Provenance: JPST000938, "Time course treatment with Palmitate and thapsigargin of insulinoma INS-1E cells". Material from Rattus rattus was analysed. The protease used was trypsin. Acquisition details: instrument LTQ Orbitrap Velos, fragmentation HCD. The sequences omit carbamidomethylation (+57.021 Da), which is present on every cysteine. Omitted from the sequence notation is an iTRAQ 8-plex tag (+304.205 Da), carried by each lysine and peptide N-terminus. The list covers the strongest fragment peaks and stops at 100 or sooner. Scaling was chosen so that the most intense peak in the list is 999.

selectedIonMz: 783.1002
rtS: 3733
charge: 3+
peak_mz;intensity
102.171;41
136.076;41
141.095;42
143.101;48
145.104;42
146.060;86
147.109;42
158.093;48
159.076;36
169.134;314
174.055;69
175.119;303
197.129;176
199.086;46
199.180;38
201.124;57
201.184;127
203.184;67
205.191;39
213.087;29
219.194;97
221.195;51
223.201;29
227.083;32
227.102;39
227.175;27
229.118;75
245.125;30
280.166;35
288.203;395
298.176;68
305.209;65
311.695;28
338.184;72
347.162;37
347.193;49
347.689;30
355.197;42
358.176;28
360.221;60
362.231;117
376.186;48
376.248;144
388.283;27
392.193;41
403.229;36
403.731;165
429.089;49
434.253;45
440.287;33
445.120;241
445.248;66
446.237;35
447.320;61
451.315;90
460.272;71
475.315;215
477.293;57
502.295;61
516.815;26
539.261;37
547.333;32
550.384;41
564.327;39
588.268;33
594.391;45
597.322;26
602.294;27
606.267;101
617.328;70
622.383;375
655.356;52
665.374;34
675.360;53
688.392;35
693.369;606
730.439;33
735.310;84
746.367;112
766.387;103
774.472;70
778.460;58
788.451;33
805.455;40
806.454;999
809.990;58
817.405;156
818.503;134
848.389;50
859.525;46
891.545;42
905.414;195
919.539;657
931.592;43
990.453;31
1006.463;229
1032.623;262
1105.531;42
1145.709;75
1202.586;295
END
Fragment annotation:
ion	m/z
y1	175.119
y3	347.162
y4	446.237
y5	606.267
y6	735.310
y7	848.389
y8	905.414
y9	1006.463
y10	1105.531
y11	1202.586
b1	376.248
b2	477.293
b3	564.327
b4	693.369
b5	806.454
b6	919.539
b7	1032.623
b8	1145.709
y1-NH3	158.093
b4-H2O	675.360
b5-H2O	788.451
a4	665.374
a5	778.460
a6	891.545
internal TG	159.076
internal PV-CO	169.134
internal PV	197.129
internal LI-CO	199.180
internal VT	201.124
internal LI	227.175
internal PVT-H2O	280.166
internal PVT	298.176
internal PVTG	355.197
internal PVTGLE	597.322
intact tag	305.209
Hits:
- ATSELILLPVTGLECVGDR (confidence 0.99)
Modified residues: only the fixed ones
Chemical formula: C95[13C]7H175N26[15N]O33S
Precursor error: +0.7 ppm
Intensity explained: 53%
Backbone bonds with an ion: 17 of 18
Protein: tRNA (34-2'-O)-methyltransferase regulator WDR6 (Wdr6, Q5XFW6)
Neutral mass: 2346.279 Da